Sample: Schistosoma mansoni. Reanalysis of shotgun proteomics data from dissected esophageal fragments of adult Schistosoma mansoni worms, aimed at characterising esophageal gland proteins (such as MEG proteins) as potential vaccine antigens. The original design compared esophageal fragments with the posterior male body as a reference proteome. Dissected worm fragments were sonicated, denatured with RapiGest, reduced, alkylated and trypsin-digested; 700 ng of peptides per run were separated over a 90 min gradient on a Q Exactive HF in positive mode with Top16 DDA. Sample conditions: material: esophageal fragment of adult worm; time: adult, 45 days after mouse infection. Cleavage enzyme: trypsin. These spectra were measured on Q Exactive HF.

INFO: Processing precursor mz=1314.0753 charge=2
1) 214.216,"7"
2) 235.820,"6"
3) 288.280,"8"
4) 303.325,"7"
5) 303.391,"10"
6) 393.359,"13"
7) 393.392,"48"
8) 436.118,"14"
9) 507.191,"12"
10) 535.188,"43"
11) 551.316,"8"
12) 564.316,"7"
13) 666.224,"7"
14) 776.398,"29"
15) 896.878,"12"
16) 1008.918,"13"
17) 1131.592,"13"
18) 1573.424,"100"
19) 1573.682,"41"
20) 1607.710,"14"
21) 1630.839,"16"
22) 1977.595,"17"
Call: C(pyrocam)EYVMQLITPAAC(cam)SEDPDELFR
Estimated confidence: 40%
Observed mass: 2626.136 Da
Fragment assignments:
m/z 564.32: y4
m/z 776.40: y6
m/z 436.12: b3
m/z 535.19: b4
m/z 666.22: b5
m/z 1607.71: b14
m/z 507.19: a4